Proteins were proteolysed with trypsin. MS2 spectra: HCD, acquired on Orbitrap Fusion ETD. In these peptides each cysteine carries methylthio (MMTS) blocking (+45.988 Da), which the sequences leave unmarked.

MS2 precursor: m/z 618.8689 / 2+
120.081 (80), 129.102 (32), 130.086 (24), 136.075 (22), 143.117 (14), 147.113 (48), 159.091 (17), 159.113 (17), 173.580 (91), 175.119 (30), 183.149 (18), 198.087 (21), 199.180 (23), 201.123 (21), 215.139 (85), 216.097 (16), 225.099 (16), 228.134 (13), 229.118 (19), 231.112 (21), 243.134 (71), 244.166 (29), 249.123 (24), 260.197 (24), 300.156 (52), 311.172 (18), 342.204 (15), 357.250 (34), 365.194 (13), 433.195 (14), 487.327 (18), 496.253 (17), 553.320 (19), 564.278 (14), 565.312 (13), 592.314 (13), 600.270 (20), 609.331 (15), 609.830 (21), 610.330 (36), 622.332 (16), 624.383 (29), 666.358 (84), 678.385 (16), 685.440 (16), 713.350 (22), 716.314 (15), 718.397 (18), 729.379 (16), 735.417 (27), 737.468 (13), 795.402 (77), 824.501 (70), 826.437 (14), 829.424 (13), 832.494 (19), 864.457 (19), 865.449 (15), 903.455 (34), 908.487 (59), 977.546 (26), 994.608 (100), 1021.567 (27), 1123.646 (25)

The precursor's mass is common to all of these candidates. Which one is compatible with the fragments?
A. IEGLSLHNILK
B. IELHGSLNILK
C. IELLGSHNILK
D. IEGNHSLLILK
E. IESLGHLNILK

Best fit: A
Totals of matched b and y ions: 12 for A, 8 for B, 9 for C, 8 for D and 9 for E.

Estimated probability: 0.99
Assigned peaks: y1-H2O 129.102, y1-NH3 130.086, y1 147.113, a2 215.139, b2 243.134, y2 260.197, b3 300.156, int LHN 365.194, y4 487.327, y10-H2O++ 553.320, y5 624.383, y6 737.468, y7 824.501, b8 864.457, b9 977.546, y9 994.608, y10 1123.646